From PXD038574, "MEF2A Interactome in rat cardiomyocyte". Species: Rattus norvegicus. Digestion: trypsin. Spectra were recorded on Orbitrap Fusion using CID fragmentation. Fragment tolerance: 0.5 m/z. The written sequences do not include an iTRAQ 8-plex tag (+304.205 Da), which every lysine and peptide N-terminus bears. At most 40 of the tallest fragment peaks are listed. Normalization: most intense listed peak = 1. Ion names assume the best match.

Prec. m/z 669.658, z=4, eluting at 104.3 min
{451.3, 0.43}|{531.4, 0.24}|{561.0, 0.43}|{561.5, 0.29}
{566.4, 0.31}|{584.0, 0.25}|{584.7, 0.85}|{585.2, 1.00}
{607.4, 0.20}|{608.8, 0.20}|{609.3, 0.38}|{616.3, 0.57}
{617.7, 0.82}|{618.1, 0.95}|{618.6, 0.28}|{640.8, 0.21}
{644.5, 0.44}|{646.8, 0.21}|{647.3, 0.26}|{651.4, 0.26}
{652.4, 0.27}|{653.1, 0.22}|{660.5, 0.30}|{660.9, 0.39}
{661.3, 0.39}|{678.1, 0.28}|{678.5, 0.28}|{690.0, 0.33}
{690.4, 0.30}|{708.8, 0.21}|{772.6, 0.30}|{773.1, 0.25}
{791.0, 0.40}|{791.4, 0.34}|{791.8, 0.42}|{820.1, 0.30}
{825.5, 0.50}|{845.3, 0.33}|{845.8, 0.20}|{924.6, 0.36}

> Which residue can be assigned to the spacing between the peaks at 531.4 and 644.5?
It works out to 113.1, which fits leucine or isoleucine (L/I) (residue mass 113.1).

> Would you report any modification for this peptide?
None to report.

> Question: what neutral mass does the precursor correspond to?
First m/z − 1.00728, then × 4: 2674.603 Da.

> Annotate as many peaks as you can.
451.3 y1 +K, 609.3 y3 +GT, 825.5 y5 +SE, 924.6 y6 +V, 584.0 y11^3, 678.1 y14^3 +PGE, 531.4 b2 +LL, 644.5 b3 +L, 772.6 b9^2, 690.0 b14^3

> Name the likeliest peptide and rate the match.
LLLPGELAKHAVSEGTK
Conf.: secure
Not ruled out: none found